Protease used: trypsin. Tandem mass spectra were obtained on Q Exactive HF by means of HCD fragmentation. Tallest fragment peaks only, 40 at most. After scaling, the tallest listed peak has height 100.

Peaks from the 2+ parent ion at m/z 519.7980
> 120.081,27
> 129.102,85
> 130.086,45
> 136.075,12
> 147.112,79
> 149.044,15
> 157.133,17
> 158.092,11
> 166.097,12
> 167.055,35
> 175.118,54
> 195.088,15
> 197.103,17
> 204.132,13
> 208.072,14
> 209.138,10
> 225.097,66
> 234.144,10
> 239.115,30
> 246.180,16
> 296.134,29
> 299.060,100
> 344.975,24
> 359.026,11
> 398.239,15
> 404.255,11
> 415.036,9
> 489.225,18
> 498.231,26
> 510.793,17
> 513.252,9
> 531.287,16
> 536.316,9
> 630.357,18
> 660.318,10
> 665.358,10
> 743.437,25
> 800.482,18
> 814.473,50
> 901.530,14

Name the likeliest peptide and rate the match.
HTALLEQVK 99%

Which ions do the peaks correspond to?
ion	m/z
y1+	147.112
y2+	246.180
y7+	800.482
y8+	901.530
b2+	239.115
b5+	536.316
b6+	665.358
y1-H2O+	129.102
y1-NH3+	130.086
precursor-H2O++	510.793